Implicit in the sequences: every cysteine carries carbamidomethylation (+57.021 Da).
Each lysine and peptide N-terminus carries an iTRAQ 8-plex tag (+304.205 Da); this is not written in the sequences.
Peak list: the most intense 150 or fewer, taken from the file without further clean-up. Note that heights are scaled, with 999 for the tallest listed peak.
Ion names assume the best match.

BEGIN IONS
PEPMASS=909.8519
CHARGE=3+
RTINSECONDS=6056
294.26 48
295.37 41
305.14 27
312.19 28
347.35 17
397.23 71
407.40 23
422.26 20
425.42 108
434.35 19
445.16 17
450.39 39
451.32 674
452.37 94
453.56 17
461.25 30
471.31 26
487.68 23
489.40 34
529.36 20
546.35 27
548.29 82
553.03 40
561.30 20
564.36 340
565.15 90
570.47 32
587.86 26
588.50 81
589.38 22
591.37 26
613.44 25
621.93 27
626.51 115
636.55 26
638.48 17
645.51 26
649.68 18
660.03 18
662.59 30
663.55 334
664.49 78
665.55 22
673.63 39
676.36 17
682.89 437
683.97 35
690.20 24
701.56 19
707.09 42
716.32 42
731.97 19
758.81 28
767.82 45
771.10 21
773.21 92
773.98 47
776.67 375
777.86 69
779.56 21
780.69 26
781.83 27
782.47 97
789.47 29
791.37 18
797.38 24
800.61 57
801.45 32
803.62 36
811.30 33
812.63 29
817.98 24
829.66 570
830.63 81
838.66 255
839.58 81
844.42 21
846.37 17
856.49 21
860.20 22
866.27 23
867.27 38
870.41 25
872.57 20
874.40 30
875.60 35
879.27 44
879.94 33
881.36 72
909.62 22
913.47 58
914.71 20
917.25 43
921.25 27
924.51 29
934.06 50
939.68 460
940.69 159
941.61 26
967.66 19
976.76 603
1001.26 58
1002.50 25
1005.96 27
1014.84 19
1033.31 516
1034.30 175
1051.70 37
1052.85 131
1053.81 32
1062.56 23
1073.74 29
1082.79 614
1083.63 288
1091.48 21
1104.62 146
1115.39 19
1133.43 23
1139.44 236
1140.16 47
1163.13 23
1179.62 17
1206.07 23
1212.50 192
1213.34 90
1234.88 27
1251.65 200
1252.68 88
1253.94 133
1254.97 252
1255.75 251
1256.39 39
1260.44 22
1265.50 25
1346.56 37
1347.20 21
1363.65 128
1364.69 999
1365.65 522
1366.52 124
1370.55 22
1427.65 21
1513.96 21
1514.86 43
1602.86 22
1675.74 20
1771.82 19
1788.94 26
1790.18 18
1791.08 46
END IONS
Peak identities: 451.32 (y1); 564.36 (y2); 663.55 (y3); 776.67 (y4); 939.68 (y5); 1052.85 (y6); 812.63 (y11++); 548.29 (b2); 716.32 (b4); 874.40 (b6); 1104.62 (b8); 1251.65 (b9); 626.51 (b9++); 1364.69 (b10); 838.66 (b13++); 1788.94 (b14); 976.76 (b15++); 1033.31 (b16++); 1082.79 (b17++); 1139.44 (b18++); 856.49 (b6-H2O); 773.21 (b12-H2O++); 829.66 (b13-H2O++); 682.89 (b10++ or y9++); 452.37 (y1 isotope); 664.49 (y3 isotope); 777.86 (y4 isotope); 940.69 (y5 isotope); 1053.81 (y6 isotope); 1252.68 (b9 isotope); 1365.65 (b10 isotope)
Possible peptides:
1) NEPASADDFLPTLIYIVLK, very high, 99%
Formula: C113[13C]14H203N27[15N]2O36
Calculated monoisotopic mass: 2726.5356 Da
Error: -0.6 ppm
Backbone bonds with an ion: 12 of 18
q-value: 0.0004
Protein: RAB guanine nucleotide exchange factor 1 (Rabgef1, A0A8I6ABA8)
Residues: 331-349
Order not fixed by the main ion series: N1-E2, P3-A4, S5-A6, P11-L13

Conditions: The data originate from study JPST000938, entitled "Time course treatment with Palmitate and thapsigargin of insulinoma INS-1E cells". The sample was prepared from Rattus rattus. Conditions of this sample: material: INS-1E insulinoma cells; strain: INS-1E. The protease here was trypsin. Mass spectrometer LTQ Orbitrap Velos, fragmentation CID. MS2 resolution: low (0.5 m/z tolerance).